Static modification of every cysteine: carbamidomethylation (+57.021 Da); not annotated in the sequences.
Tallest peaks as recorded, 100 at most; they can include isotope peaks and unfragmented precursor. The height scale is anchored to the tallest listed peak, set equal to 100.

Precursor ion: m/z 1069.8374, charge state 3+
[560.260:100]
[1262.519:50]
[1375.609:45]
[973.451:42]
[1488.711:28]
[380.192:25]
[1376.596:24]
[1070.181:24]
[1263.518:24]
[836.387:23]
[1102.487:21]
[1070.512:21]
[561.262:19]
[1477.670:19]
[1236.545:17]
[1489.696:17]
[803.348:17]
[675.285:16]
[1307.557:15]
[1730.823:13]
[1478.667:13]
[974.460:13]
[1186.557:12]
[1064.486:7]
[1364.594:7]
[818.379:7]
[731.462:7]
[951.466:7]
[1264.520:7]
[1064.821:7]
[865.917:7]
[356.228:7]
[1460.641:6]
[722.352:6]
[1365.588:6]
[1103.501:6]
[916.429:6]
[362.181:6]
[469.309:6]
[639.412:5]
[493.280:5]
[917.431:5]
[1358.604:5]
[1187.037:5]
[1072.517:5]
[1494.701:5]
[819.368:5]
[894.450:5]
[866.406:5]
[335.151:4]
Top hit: ELHLNDNPMGDAGLK(+114.04)LLCEGLQDPQCR, 0.99
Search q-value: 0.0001
From protein: Ribonuclease inhibitor (Rnh1, Q91VI7)
Stretches of unproven order: E1-H3, N5-D6, P8-M9, G10-D11, P24-Q25, C26-R27
Annotation:
| m/z | ion |
|---|---|
| 335.151 | y2 |
| 356.228 | LK(+114.04) internal |
| 362.181 | b3-H2O |
| 380.192 | b3 |
| 469.309 | LK(+114.04)L internal |
| 493.280 | b4 |
| 560.260 | y4 |
| 561.262 | y4 isotope |
| 675.285 | y5 |
| 722.352 | b6 |
| 803.348 | y6 |
| 818.379 | b7-H2O |
| 819.368 | b7-NH3 |
| 836.387 | b7 |
| 865.917 | y13 2+ |
| 916.429 | y7 |
| 917.431 | y7 isotope |
| 973.451 | y8 |
| 974.460 | y8 isotope |
| 1064.486 | b9 |
| 1072.517 | y18 2+ |
| 1102.487 | y9 |
| 1186.557 | y20 2+ |
| 1236.545 | b11 |
| 1262.519 | y10 |
| 1263.518 | y10 isotope |
| 1264.520 | y10 2nd isotope |
| 1307.557 | b12 |
| 1364.594 | b13 |
| 1365.588 | b13 isotope |
| 1375.609 | y11 |
| 1460.641 | b14-NH3 |
| 1477.670 | b14 |
| 1478.667 | b14 isotope |
| 1488.711 | y12 |
| 1730.823 | y13 |

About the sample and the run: The sample comes from Mus musculus. Sample details: material: macrophages; treatment: interleukin-4; extract: K-ε-GG ubiquitin remnant peptide enrichment. Proteins were subjected to digestion with trypsin. These are HCD spectra acquired on Q Exactive.